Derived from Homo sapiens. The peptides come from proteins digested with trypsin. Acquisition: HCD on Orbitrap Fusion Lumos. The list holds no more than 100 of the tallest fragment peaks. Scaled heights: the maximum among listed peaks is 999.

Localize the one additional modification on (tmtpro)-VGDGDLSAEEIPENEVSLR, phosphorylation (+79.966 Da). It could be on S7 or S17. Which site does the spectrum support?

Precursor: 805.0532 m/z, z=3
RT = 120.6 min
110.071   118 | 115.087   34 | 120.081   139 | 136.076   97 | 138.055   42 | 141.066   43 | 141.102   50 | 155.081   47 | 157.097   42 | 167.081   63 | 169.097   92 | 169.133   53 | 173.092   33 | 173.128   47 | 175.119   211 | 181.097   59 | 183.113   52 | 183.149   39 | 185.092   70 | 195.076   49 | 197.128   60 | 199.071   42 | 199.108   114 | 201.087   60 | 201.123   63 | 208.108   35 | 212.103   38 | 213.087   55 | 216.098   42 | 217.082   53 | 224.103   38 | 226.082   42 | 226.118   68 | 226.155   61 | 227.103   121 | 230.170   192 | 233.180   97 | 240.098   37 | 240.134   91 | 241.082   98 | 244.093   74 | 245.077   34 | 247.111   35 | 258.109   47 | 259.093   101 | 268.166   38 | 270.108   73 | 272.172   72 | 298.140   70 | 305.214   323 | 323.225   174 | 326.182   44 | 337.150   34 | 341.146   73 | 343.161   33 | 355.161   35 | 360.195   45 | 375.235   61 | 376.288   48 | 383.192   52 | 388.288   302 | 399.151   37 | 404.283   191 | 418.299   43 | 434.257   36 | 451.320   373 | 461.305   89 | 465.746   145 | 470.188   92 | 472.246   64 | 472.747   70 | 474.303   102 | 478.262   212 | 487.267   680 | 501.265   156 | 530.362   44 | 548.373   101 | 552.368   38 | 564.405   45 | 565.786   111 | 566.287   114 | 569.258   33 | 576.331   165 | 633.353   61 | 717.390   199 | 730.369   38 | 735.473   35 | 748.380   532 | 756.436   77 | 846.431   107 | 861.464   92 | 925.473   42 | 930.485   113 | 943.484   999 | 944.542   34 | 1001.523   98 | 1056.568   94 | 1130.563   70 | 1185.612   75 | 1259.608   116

S7 fits y6 at 717.390, y7 at 846.431 and y8 at 943.484; the alternative, S17, fails to. The peptide is (tmtpro)-VGDGDLS(ph)AEEIPENEVSLR, with the modification on S7.

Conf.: 0.99
Matched peaks:
175.119,y1
375.235,y3
474.303,y4
717.390,y6
846.431,y7
943.484,y8
472.246,y8++
1056.568,y9
1185.612,y10
404.283,b1
461.305,b2
576.331,b3
633.353,b4
748.380,b5
861.464,b6
925.473,y8-H2O
730.369,b5-H2O
930.485,b7-H3PO4
1001.523,b8-H3PO4
1130.563,b9-H3PO4
1259.608,b10-H3PO4
376.288,a1
341.146,int(PEN)
343.161,int(NEV)
470.188,int(PENE)
569.258,int(PENEV)
305.214,intact tag
472.747,y8++ isotope